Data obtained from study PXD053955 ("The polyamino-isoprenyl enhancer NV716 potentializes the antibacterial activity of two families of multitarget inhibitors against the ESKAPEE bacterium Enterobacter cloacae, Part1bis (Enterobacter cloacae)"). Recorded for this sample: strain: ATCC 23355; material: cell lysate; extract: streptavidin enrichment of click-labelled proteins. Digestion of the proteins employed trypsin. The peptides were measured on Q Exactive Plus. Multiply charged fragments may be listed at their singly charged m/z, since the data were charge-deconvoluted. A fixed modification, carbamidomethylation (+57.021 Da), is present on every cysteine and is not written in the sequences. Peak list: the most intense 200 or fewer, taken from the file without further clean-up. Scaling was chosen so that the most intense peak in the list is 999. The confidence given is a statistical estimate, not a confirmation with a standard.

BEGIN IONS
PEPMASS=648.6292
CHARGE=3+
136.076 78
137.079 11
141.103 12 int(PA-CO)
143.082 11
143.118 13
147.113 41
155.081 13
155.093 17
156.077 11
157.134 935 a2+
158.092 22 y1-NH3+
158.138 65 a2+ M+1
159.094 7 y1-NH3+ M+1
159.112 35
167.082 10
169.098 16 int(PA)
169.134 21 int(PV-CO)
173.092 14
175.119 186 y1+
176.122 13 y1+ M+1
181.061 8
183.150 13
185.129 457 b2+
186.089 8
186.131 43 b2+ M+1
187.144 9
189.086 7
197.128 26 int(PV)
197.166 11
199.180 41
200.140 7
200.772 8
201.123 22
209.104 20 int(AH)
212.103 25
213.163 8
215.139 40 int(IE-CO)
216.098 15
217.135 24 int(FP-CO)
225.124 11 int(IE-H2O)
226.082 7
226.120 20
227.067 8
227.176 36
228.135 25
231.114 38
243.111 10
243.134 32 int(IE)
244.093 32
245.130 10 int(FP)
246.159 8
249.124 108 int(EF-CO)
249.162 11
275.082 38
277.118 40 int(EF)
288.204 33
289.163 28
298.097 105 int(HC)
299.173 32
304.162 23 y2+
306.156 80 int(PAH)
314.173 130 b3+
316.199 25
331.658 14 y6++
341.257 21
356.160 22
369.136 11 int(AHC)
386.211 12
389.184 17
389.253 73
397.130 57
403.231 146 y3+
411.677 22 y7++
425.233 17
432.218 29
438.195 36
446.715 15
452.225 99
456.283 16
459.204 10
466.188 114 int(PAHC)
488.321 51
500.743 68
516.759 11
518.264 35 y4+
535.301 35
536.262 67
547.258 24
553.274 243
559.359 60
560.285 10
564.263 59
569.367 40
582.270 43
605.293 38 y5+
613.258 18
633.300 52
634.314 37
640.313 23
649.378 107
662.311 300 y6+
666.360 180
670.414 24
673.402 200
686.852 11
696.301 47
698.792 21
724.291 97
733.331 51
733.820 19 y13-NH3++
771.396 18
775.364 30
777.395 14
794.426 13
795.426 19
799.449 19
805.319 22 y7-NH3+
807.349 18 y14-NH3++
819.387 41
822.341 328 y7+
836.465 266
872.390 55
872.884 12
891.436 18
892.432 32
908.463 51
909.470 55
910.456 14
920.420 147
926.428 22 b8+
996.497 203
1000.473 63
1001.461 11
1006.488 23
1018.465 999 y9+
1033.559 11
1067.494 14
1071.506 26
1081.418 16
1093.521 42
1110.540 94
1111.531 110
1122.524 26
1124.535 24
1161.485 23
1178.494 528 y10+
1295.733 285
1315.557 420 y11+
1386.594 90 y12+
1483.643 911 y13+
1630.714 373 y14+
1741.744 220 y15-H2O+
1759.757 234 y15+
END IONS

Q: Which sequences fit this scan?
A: AIEFPAHCPVCGSDVER, confident

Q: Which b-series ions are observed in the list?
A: b2, b3 and b8.